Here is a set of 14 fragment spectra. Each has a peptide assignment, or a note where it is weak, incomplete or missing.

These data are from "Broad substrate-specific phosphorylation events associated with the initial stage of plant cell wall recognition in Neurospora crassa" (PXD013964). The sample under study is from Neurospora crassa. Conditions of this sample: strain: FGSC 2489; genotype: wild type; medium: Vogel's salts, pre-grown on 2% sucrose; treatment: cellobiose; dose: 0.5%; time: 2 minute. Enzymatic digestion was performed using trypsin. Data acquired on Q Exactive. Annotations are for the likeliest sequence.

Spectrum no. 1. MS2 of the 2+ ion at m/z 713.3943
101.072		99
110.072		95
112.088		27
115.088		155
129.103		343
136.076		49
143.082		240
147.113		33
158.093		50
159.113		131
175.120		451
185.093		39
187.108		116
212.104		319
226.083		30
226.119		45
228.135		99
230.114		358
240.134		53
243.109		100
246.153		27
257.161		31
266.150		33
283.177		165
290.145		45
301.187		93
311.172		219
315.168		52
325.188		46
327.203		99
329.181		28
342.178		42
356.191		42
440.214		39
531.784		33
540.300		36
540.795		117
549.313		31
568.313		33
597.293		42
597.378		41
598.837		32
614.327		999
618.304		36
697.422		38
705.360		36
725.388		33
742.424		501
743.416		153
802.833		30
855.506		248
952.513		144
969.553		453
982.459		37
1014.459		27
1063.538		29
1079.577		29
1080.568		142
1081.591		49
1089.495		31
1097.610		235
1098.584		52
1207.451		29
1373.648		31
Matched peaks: imm. Q 101.072; imm. R-NH3 112.088; a2 115.088; b2 143.082; y1-NH3 158.093; internal SV-CO 159.113; y1 175.120; internal SV 187.108; b3-H2O 212.104; internal PQ 226.119; internal VQ 228.135; b3 230.114; internal QN 243.109; y2 290.145; a4 301.187; b4-H2O 311.172; internal SVQ 315.168; internal PQV 325.188; b4 329.181; internal VQN 342.178; internal QNI 356.191; b5-NH3 440.214; y9-H2O^2+ 540.300; y9-NH3^2+ 540.795; y9^2+ 549.313; y5-NH3 597.293; y10^2+ 598.837; y5 614.327; y6-NH3 725.388; y6 742.424; y7 855.506; y8-NH3 952.513; y8 969.553; y9-NH3 1080.568; y9 1097.610
Peptide matches:
  AASVQNIKPQVDR	firm
Mods: none
Molecular formula: C60H104N20O20
Bond coverage: 9 of 12
Protein match: Adenosylhomocysteinase (cys-18, V5INR2)
Peptide ends: one end was not made by the enzyme

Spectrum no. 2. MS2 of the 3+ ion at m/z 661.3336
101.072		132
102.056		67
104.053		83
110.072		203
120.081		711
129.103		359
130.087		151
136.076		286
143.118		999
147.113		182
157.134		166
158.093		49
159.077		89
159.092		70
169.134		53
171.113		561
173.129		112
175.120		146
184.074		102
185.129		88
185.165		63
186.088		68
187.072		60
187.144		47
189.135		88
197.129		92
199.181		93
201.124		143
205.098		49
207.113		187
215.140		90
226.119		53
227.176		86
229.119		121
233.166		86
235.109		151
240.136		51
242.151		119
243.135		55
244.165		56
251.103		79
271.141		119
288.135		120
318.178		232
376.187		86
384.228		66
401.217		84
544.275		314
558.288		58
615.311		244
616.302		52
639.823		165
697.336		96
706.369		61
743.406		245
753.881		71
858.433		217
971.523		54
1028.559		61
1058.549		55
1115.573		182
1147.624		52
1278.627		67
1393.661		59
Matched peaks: imm. E 102.056; imm. F 120.081; imm. Y 136.076; a2 143.118; internal LA-CO 157.134; y1-NH3 158.093; internal AS 159.077; b2 171.113; internal SI-CO 173.129; y1 175.120; internal LA 185.129; internal SI 201.124; internal SF-CO 207.113; internal LD 229.119; internal SF 235.109; b3 242.151; y2 318.178; internal FLD 376.187; y4 544.275; y10^2+ 558.288; y5 615.311; y11^2+ 639.823; y12^2+ 697.336; y6 743.406; y13^2+ 753.881; y7 858.433; y8 971.523; y9 1058.549; y10 1115.573; y11 1278.627; y12 1393.661
Peptide matches:
  GLASFLDYGSIDKAPEE(+14.02)R	good
  GLASFLDYGSIDKAPE(+14.02)ER	speculative
Mods: methylation on E17
Molecular formula: C88H136N22O30
Bond coverage: 14 of 17
Protein match: Elongation factor Tu (NCU03737, Q1K7X3)

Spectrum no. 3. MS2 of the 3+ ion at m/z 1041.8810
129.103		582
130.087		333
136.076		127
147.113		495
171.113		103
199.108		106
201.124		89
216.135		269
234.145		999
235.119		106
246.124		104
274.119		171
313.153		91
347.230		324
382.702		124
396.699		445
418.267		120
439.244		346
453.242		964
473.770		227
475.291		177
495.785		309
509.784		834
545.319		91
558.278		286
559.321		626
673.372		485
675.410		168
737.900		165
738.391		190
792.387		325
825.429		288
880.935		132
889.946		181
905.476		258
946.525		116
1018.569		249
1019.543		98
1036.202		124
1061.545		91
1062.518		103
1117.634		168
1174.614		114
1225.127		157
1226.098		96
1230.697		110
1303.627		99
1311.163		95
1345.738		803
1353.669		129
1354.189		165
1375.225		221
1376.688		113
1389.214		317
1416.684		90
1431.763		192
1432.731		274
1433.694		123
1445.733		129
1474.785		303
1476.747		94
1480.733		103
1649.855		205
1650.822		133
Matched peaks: y1-H2O 129.103; y1-NH3 130.087; imm. Y 136.076; y1 147.113; internal LG 171.113; internal PT 199.108; y4-NH3^2+ 201.124; y2-H2O 216.135; y2 234.145; internal PH 235.119; a2 246.124; b2 274.119; internal PTN 313.153; y3 347.230; b6^2+ 396.699; y4 418.267; b7^2+ 453.242; y9^2+ 473.770; y5 475.291; b8^2+ 509.784; b4 558.278; b9^2+ 559.321; b11^2+ 673.372; y7 675.410; b12^2+ 737.900; b6 792.387; y15^2+ 825.429; y16-H2O^2+ 880.935; y16^2+ 889.946; b7 905.476; y9 946.525; b8 1018.569; precursor-NH3^3+ 1036.202; b9 1117.634; b20^2+ 1225.127; b10 1230.697; b11 1345.738; b24^2+ 1389.214; b25^2+ 1445.733; b12 1474.785; b26-NH3^2+ 1480.733; y15 1649.855
Peptide matches:
  SWQRPHLIVLDEPTNYLDRDSLGALSK	firm
Mods: none
Molecular formula: C139H219N39O43
Bond coverage: 16 of 26
Protein match: Elongation factor 3 (NCU07922, Q7S9Z6)
Peptide ends: one end was not made by the enzyme

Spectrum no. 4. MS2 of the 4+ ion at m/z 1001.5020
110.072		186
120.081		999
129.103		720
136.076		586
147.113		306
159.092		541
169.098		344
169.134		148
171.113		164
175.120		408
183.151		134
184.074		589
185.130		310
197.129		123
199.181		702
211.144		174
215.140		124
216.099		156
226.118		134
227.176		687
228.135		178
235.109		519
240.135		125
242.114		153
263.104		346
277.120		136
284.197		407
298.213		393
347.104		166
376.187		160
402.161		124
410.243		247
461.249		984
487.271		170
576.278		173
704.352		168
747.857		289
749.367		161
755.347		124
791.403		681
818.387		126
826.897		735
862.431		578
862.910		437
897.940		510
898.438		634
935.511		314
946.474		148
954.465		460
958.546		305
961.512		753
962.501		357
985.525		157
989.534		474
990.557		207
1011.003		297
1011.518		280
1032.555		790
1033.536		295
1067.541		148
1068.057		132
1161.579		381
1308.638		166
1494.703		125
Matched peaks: imm. F 120.081; internal GI 171.113; y1 175.120; internal AI 185.130; internal IT-H2O 197.129; internal IL-CO 199.181; internal IT 215.140; internal SQ 216.099; internal IL 227.176; a2 235.109; b2 263.104; internal EF 277.120; internal AIL 298.213; internal ADC(+57.02) 347.104; b3 376.187; internal SQAD 402.161; y4 461.249; internal IKNM 487.271; y5 576.278; b13^2+ 704.352; y14^2+ 747.857; b6 749.367; y7 791.403; y16-NH3^2+ 818.387; y16^2+ 826.897; y17^2+ 862.431; y18^2+ 897.940; y18^2+ iso1 898.438; b8-NH3 946.474; y19^2+ 954.465; y9 961.512; y20^2+ 1011.003; y10 1032.555; y21^2+ 1067.541; y11 1161.579; y12 1308.638; y14 1494.703
Peptide matches:
  DFIKNMITGTSQADC(+57.02)AILIIAAGTGEFEAGISKDGQTR with an M+3 precursor	firm
Mods: carbamidomethylation on C15
Molecular formula: C171H279N47O59S2
Bond coverage: 19 of 37
Protein match: Elongation factor 1-alpha (tef-1, Q01372)

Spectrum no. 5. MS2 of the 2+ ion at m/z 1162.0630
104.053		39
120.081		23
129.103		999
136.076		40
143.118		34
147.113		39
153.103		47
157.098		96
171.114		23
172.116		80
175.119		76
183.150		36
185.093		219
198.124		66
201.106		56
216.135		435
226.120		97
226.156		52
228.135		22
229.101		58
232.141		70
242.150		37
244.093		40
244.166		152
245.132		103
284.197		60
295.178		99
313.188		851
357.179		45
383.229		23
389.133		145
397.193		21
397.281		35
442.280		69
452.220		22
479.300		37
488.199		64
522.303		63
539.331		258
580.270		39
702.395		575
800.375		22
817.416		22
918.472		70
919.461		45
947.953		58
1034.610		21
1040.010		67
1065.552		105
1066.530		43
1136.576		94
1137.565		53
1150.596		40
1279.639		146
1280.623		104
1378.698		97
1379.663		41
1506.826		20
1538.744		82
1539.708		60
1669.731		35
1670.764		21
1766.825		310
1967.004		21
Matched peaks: imm. M 104.053; imm. F 120.081; imm. Y 136.076; y1 175.119; y2 232.141; b2 245.132; internal PSK-H2O 295.178; internal PSK 313.188; internal PMC(+57.02) 389.133; y4 442.280; internal PMC(+57.02)V 488.199; y5-NH3 522.303; y5 539.331; y6 702.395; y7 817.416; y8 918.472; y16^2+ 947.953; y18^2+ 1040.010; y9 1065.552; y10 1136.576; y11 1279.639; y12 1378.698; y13 1538.744; y15 1766.825
Peptide matches:
  MIPSKPMC(+57.02)VE(+14.02)AFTDYPPLGR	good
Mods: carbamidomethylation on C8 and methylation on E10
Molecular formula: C104H163N25O29S3
Bond coverage: 15 of 19
Protein match: Elongation factor 1-alpha (tef-1, Q01372)

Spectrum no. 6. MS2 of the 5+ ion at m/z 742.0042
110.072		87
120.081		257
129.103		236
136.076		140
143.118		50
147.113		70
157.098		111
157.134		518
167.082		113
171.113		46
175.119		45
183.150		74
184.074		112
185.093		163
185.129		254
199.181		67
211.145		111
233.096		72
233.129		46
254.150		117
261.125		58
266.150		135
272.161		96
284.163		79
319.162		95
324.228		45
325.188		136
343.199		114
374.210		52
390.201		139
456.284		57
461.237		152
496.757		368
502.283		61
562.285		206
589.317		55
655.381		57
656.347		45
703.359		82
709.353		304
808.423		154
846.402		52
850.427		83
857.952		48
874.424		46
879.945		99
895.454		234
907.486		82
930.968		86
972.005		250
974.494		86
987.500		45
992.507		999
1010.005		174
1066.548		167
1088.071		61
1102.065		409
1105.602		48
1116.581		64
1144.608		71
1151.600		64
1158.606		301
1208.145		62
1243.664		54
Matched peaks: imm. H 110.072; imm. F 120.081; y1-H2O 129.103; imm. Y 136.076; internal VA-CO 143.118; y1 147.113; internal PS-CO 157.098; a2 157.134; internal PS-H2O 167.082; internal VA 171.113; internal LP-CO 183.150; internal PS 185.093; b2 185.129; internal LP 211.145; internal PY-CO 233.129; b3-H2O 254.150; internal PY 261.125; internal PSV-H2O 266.150; b3 272.161; internal PSV 284.163; y3 319.162; internal LLP 324.228; b4-H2O 325.188; b4 343.199; internal PYL 374.210; y4 390.201; b5 456.284; y5 461.237; y10^2+ 496.757; y6 562.285; b7 655.381; y7 709.353; y8 808.423; b17^2+ 857.952; y9 895.454; b18^2+ 907.486; b19^2+ 972.005; y10-H2O 974.494; y10 992.507; b21^2+ 1102.065; y11 1105.602; b22^2+ 1158.606; b23^2+ 1208.145; b24^2+ 1243.664
Peptide matches:
  ALSAIQAIAQHSEVSAHVEPYLVALLPSVFTAAGDK with an M+2 precursor	firm
Mods: none
Molecular formula: C168H267N43O51
Bond coverage: 22 of 35
Protein match: Elongation factor 3 (NCU07922, Q7S9Z6)

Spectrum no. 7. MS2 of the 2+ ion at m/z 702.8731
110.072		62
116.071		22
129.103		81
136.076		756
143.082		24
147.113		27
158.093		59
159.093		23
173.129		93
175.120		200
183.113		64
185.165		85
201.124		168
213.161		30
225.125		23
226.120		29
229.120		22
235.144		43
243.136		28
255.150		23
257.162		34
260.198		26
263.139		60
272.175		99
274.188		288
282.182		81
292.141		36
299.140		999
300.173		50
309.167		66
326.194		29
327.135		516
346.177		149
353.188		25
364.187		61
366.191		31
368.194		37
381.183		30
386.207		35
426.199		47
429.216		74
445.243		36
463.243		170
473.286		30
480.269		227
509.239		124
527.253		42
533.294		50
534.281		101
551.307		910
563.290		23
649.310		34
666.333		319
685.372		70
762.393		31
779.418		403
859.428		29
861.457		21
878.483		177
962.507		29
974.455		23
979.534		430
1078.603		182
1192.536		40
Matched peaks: none made
Peptide matches: not identified

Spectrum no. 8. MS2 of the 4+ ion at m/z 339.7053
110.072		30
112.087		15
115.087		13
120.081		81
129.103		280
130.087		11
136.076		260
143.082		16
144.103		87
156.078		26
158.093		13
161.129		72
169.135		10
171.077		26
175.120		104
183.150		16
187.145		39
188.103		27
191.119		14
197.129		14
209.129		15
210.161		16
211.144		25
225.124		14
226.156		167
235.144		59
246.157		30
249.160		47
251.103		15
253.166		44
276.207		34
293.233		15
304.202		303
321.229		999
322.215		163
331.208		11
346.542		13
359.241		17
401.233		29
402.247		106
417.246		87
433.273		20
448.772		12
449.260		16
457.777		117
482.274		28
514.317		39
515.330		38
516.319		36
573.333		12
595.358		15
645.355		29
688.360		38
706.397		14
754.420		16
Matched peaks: imm. R-NH3 112.087; y1-H2O 129.103; y1-NH3 130.087; y7^2+ 401.233; y4 433.273; y8-H2O^2+ 448.772; y8-NH3^2+ 449.260; y8^2+ 457.777; b9-NH3^2+ 482.274; y9^2+ 514.317; y6 645.355
Peptide matches:
  INTLIRPDGSK(+14.02)K	speculative
  INTLIRPD(+14.02)GSKK	speculative

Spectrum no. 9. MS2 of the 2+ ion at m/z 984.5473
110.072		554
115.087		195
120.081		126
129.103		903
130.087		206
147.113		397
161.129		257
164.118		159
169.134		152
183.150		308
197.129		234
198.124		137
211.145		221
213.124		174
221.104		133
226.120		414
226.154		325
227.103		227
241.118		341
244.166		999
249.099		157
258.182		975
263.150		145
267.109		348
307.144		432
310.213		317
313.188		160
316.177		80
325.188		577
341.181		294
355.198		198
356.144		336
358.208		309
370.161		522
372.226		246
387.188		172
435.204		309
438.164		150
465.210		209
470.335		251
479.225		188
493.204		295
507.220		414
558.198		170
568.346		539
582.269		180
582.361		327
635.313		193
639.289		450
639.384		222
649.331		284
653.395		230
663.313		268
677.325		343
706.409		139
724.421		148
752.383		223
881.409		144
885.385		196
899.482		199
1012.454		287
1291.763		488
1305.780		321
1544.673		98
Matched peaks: imm. H 110.072; y1-H2O 129.103; y1-NH3 130.087; y1 147.113; y2-H2O 226.154; y2 244.166; internal PVL 310.213; internal PIN 325.188; y3-NH3 341.181; y3 358.208; internal PE(+14.02)E 370.161; internal PE(+14.02)EH 507.220; y5 568.346; y6 639.384; a6 649.331; b6 677.325; y12 1291.763
Peptide matches:
  VAPE(+14.02)EHPVLLTEAPINPK	speculative
  VAPEE(+14.02)HPVLLTEAPINPK	speculative
  VAPEEHPVLLTE(+14.02)APINPK	speculative

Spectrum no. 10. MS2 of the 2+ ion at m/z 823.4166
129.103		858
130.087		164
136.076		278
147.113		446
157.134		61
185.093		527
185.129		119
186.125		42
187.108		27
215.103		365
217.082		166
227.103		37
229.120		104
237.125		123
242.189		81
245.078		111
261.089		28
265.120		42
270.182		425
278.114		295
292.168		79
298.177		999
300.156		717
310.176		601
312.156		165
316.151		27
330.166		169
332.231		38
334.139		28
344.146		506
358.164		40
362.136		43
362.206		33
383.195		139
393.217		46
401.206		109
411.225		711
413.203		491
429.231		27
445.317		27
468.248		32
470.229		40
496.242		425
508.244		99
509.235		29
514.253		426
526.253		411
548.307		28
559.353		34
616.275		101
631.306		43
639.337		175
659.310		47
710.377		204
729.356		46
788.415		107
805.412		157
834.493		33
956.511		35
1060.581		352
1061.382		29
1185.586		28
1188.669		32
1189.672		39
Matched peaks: y1-H2O 129.103; y1-NH3 130.087; imm. Y 136.076; y1 147.113; b2-NH3 261.089; b2 278.114; y3 362.206; y5 548.307; b6-NH3 616.275; y7 788.415; y9 956.511
Peptide matches:
  YNLANGGPAPE(+14.02)SVTNK	speculative

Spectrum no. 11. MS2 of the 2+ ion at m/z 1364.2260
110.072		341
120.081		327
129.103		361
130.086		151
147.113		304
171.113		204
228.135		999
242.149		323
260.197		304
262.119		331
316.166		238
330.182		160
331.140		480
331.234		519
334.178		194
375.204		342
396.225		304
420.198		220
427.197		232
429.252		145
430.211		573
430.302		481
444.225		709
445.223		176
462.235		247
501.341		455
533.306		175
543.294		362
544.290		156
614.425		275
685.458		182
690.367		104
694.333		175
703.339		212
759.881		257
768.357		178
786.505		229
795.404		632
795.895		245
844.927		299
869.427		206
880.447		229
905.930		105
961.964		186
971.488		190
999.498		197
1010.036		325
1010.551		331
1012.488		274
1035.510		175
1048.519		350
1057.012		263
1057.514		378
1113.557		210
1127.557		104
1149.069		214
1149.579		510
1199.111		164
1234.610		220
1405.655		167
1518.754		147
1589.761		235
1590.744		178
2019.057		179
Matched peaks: imm. H 110.072; imm. F 120.081; y1-H2O 129.103; y1-NH3 130.086; y1 147.113; internal AV 171.113; b2 228.135; internal AVA 242.149; y2 260.197; internal NF 262.119; internal FSV-H2O 316.166; y3 331.234; internal FSV 334.178; b3 375.204; internal PGHQ 420.198; y4 430.302; b4-H2O 444.225; b4 462.235; y5 501.341; b5-H2O 543.294; y6 614.425; y7 685.458; b6-H2O 690.367; y8 786.505; b17-H2O^2+ 905.930; b18^2+ 971.488; b9 999.498; y20^2+ 1010.551; b20-H2O^2+ 1048.519; b20^2+ 1057.514; b10 1127.557; b22^2+ 1149.579; b23^2+ 1199.111; b24^2+ 1234.610; b15 1590.744
Peptide matches:
  INFSVFPGHQGGPHN(+0.98)HTITALAVALK	tentative
  INFSVFPGHQGGPHNHTITALAVALK with an M+1 precursor	tentative
Protein match: Serine hydroxymethyltransferase, cytosolic (for, P34898)

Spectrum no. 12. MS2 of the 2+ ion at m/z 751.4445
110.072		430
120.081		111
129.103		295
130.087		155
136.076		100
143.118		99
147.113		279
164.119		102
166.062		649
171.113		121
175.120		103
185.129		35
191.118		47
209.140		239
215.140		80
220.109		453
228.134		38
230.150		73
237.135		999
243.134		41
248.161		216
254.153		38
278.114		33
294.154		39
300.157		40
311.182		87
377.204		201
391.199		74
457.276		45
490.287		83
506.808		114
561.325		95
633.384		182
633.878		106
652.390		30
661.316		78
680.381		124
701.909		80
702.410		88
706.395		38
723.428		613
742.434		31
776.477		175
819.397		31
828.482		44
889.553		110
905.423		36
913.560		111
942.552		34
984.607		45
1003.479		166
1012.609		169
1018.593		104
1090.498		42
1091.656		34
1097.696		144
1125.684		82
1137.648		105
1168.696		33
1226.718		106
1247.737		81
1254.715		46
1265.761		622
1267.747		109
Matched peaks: none made
Peptide matches: not identified

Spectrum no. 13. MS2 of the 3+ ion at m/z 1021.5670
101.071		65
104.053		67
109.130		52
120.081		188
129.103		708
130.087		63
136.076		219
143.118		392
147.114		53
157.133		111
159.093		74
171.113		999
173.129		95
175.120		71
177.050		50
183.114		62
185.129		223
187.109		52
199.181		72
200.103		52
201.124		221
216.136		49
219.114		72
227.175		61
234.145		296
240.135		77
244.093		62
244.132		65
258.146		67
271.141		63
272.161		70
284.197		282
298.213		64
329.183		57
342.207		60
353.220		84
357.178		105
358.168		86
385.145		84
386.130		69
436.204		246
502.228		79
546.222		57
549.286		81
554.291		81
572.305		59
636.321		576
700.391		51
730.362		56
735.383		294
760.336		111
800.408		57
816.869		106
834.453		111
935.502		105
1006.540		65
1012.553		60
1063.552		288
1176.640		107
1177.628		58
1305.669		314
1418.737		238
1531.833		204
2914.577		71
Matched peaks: imm. Q 101.071; y1-H2O 129.103; y1-NH3 130.087; imm. Y 136.076; a2 143.118; y1 147.114; internal AL-CO 157.133; b2 171.113; internal LS-CO 173.129; internal LS-H2O 183.114; internal AL 185.129; internal VS 187.109; internal LI-CO 199.181; internal AQ 200.103; internal LS 201.124; y2-H2O 216.136; internal LI 227.175; y2 234.145; internal LSG-H2O 240.135; internal LSG 258.146; internal GNV 271.141; internal ALS 272.161; b3 284.197; internal ALSG 329.183; b4-H2O 353.220; y4 436.204; y5 549.286; b7-H2O 554.291; b7 572.305; y6 636.321; y7 735.383; y8 834.453; y9 935.502; y10 1006.540; y11 1063.552; y12 1176.640; y13 1305.669; y15 1531.833
Peptide matches:
  VALSGSGNVAQYAALKLIELGATVVSLSDSK with an M+1 precursor	good
Mods: none
Molecular formula: C135H229N35O45
Bond coverage: 16 of 30
Protein match: NADP-specific glutamate dehydrogenase (gdh, P00369)

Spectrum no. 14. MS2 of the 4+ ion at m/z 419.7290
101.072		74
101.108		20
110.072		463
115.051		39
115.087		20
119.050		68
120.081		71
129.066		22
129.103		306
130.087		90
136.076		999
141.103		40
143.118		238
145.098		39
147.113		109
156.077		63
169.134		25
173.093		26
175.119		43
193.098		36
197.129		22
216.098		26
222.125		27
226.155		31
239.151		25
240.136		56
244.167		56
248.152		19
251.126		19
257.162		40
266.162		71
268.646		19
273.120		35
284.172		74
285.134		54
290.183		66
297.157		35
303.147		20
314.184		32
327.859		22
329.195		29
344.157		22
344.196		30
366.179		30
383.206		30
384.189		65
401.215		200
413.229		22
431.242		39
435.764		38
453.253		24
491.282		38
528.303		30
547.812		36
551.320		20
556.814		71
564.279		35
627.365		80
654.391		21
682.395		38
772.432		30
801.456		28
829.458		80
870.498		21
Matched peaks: imm. Q 101.072; a1 101.108; imm. H 110.072; internal GG 115.051; b2-H2O^2+ 120.081; y1-H2O 129.103; y1-NH3 130.087; imm. Y 136.076; y1 147.113; internal PV-CO 169.134; internal PV 197.129; internal QS 216.098; internal TK(+14.02)-H2O 226.155; b2-H2O 239.151; b2-NH3 240.136; internal TK(+14.02) 244.167; b2 257.162; y2-H2O 266.162; internal QSG 273.120; y2 284.172; internal FH 285.134; y5^2+ 314.184; internal GGQT 344.157; b3 344.196; b4-H2O 383.206; b4-NH3 384.189; b4 401.215; y3-H2O 413.229; y3 431.242; y7^2+ 435.764; y8-NH3^2+ 491.282; y9^2+ 528.303; y10-H2O^2+ 547.812; y10^2+ 556.814; b5 564.279; y5 627.365
Peptide matches:
  KQSGYGGQTK(+14.02)PVFHK	good
Mods: methylation on K10
Molecular formula: C76H118N22O21
Bond coverage: 10 of 14
Protein match: 60S ribosomal protein L44 (NCU00706, Q7RVK8)